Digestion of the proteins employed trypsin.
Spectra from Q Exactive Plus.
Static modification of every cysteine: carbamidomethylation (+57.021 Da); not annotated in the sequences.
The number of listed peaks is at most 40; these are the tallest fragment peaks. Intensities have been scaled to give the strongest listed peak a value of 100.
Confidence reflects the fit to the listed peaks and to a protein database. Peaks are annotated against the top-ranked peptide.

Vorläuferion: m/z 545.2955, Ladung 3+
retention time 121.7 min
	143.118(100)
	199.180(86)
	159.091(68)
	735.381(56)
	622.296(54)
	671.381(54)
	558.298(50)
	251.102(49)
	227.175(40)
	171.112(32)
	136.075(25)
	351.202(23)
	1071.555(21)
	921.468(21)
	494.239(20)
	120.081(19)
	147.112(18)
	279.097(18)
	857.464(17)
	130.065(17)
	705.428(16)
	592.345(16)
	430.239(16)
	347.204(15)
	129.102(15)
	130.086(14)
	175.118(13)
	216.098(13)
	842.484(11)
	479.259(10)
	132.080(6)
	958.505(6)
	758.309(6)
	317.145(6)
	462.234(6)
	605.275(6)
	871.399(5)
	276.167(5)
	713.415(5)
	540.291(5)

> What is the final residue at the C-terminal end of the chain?
Arginine (R).

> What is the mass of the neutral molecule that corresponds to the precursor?
First m/z − 1.00728, then × 3: 1632.865 Da.

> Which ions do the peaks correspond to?
159.091	W immonium
175.118	y1
199.180	a2
227.175	b2
276.167	y2
317.145	internal-TNT
347.204	y3
430.239	y4-CH4SO
494.239	y4
558.298	y5-CH4SO
605.275	y5-NH3
622.296	y5
671.381	y6-CH4SO
713.415	b7
735.381	y6
857.464	y7-CH4SO
921.468	y7
958.505	y8-CH4SO

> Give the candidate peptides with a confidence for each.
LIVATNTWLQM[Oxidation]ATR (very high, 99%)

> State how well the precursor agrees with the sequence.
Referenced to the computed m/z of 545.2959, the error is -0.7 ppm.

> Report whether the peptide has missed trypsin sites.
None were missed.

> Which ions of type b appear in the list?
b2 and b7.

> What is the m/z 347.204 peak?
The signal at m/z 347.204 is annotated y3: the last 3 residues (ATR), charge 1+.